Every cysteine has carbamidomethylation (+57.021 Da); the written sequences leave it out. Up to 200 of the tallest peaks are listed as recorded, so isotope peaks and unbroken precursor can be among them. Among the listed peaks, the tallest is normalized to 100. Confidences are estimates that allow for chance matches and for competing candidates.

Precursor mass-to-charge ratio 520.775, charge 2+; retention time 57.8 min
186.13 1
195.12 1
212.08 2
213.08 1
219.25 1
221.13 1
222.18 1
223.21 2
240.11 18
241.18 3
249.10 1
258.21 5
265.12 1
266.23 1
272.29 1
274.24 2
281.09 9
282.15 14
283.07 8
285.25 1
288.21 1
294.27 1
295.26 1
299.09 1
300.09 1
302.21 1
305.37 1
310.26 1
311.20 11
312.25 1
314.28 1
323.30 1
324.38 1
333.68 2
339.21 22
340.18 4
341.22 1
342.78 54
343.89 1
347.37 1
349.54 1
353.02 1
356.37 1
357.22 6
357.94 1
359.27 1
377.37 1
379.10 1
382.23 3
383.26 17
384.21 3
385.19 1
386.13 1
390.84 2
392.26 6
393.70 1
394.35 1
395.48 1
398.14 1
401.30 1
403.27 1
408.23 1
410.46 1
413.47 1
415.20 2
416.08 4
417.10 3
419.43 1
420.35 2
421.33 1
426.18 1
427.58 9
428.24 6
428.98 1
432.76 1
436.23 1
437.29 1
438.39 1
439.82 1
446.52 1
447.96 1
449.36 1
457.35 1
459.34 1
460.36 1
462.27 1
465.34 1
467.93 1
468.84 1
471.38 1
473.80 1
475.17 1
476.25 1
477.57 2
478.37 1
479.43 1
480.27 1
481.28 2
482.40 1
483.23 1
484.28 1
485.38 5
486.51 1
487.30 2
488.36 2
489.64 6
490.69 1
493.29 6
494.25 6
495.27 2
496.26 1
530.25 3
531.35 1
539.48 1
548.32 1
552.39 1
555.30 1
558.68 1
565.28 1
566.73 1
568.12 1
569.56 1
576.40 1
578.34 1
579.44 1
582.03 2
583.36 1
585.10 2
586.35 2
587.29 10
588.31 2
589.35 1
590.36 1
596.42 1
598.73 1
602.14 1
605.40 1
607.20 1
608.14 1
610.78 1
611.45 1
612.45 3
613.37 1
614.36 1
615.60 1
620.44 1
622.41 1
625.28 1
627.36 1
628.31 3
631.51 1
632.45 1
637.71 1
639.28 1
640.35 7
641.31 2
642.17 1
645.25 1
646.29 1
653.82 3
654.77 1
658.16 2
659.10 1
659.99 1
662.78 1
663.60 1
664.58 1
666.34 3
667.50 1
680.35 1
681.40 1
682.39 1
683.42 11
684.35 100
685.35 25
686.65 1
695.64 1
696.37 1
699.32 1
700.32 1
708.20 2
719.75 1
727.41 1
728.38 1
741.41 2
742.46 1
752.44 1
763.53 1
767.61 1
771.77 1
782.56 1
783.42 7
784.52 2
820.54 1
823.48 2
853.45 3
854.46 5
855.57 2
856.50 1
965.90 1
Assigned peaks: {"240.11": "b2-H2O", "258.21": "b2", "282.15": "y2", "339.21": "b3-H2O", "342.78": "y6++", "357.22": "b3", "383.26": "y3", "384.21": "y3 isotope", "392.26": "y7++", "493.29": "b5-H2O", "494.25": "b5-NH3", "495.27": "b5-NH3 isotope", "530.25": "y4", "531.35": "y4 isotope", "587.29": "y5", "588.31": "y5 isotope", "640.35": "b6-H2O", "666.34": "y6-H2O", "667.50": "y6-H2O isotope", "684.35": "y6", "685.35": "y6 isotope", "783.42": "y7", "784.52": "y7 isotope"}
Rank 1: EQVPGFTPR[Label:13C(6)15N(4)] (confidence 0.99)
Modified residues: a heavy SILAC label on R9
Calculated monoisotopic mass: 1039.5326 Da
Intensity explained: 56%
Species: Homo sapiens
Neutral mass: 1039.535 Da
Order taken from the database: E1-Q2, P8-R9

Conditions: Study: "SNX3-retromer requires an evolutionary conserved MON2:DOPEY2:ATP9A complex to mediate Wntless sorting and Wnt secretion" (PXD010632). The sample was taken from Homo sapiens. Conditions of this sample: strain: RPE-1; material: cell lysate; extract: GFP nanotrap immunoprecipitation; silac channels: GFP (light), GFP-SNX3 (medium), GFP-SNX12 (heavy). The digesting enzyme was trypsin. The spectra come from LTQ Orbitrap Velos, and fragmentation was by CID. Fragment tolerance: 0.5 m/z.